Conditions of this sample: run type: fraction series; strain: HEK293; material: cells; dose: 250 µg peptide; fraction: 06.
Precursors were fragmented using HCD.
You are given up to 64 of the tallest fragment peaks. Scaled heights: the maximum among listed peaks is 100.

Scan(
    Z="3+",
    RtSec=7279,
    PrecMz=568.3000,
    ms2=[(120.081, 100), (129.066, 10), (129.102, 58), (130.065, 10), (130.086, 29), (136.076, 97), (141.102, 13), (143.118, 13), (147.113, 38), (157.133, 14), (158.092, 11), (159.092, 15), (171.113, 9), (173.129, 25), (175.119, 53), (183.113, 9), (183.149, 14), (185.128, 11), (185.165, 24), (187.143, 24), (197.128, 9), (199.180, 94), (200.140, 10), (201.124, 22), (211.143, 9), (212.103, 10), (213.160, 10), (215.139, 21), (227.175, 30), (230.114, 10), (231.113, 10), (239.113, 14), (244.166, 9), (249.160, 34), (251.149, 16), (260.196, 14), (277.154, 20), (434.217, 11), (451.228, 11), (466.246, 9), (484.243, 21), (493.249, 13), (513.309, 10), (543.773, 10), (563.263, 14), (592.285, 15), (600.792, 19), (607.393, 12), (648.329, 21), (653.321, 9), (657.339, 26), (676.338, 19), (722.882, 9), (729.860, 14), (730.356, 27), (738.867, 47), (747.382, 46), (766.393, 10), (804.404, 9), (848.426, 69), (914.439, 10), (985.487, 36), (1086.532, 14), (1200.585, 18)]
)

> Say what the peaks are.
y1 at 175.12, y3 at 434.22, y4 at 563.26, y5 at 676.34, y6 at 747.38, y7 at 848.43, y8 at 985.49, y8(2+) at 493.25, y9 at 1086.53, y9(2+) at 543.77, y10 at 1200.59, y10(2+) at 600.79, y11(2+) at 657.34, y12(2+) at 738.87, b2 at 227.18, y1-NH3 at 158.09, y6-NH3 at 730.36, y8-H2O(2+) at 484.24, y10-NH3(2+) at 592.29, y11-H2O(2+) at 648.33, y12-H2O(2+) at 729.86, a2 at 199.18, int. AL-CO at 157.13, int. AL at 185.13, int. TH at 239.11, int. LY-CO at 249.16, int. LY at 277.15, immonium Y at 136.08

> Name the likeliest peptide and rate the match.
{"LLYLNTHTALEQMR": 0.99}

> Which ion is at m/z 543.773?
What appears at m/z 543.773 is y9(2+), namely the last 9 residues (THTALEQMR), charge 2+.

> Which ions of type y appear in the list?
y1, y3, y4, y5, y6, y7, y8, y9, y10, y11 and y12.

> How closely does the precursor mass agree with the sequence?
That is an error of -5.3 ppm, since the calculated m/z is 568.3030.